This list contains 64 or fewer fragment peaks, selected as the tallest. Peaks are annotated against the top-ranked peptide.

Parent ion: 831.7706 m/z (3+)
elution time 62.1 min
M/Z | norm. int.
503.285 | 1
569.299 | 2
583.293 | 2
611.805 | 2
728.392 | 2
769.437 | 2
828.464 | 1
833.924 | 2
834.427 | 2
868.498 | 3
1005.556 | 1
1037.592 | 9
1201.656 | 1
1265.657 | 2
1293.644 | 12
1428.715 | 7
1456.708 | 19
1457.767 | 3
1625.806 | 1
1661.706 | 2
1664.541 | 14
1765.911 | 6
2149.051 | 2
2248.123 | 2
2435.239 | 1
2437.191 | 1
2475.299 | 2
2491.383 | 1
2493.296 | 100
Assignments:
728.392: y7+
1037.592: y10+ +PIV
1625.806: y15+
769.437: b7+
868.498: b8+ +V
1005.556: b9+ +H
503.285: b9++
583.293: b10++ +C[Carbamidomethyl]
611.805: b11++ +G
1293.644: b12+ +A
1456.708: b13+ +Y
833.924: b15++ +PI
1765.911: b16+ +V
2149.051: b20+
2248.123: b21+ +V
1265.657: a12+
1428.715: a13+
2493.296: parent+
834.427: b15++ 13C
Assignment: RPPFTAVVHC[Carbamidomethyl]GAYPIVPNGDVVK
Estimated confidence: high, 99%
Alternatives: none
Mods: carbamidomethylation on C10 | Molecular formula: C114H177N31O30S | Calculated monoisotopic mass: 2492.2998 Da | Bonds covered: 11 of 22 | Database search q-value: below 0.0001 | Source protein: Complement factor H-like (LOC116046164, A0A8C9X811) | Location: 245-267 | Measured neutral mass: 2492.290 Da

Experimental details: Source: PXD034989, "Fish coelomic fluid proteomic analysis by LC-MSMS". The digesting enzyme was trypsin. These spectra were measured on timsTOF Pro.